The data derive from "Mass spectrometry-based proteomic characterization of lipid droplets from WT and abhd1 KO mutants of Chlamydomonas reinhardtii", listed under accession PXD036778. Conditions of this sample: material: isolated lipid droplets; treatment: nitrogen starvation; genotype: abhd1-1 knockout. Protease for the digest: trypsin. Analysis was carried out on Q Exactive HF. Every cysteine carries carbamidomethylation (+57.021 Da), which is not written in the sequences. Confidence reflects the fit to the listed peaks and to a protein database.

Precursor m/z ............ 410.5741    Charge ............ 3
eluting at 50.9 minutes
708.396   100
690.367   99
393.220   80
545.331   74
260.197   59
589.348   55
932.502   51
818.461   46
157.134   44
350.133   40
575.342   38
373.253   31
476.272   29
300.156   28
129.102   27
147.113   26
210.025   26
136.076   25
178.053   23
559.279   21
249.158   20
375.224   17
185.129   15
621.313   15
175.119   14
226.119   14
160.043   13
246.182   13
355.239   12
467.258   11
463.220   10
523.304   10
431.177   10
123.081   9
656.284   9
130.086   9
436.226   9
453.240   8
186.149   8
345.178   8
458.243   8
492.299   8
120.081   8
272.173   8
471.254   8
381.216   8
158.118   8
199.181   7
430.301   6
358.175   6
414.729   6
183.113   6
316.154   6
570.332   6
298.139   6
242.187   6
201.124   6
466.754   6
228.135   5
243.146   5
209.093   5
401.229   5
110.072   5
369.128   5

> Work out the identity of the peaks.
147.113: y1; 260.197: y2; 375.224: y3; 476.272: y4; 575.342: y5; 690.367: y6; 818.461: y7; 932.502: y8; 466.754: y8^2; 185.129: b2; 129.102: y1-18; 130.086: y1-17; 242.187: y2-18; 458.243: y8-17^2; 157.134: a2; 358.175: NKD internal; 431.177: DVTD internal; 471.254: INKD internal

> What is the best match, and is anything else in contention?
ALINKDVTDLK
Match confidence: very high, 99%
Not ruled out: none in contention

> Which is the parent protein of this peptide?
Pherophorin-C3 protein (CHLRE_06g278162v5, Q3HTK4), residues 116 to 126.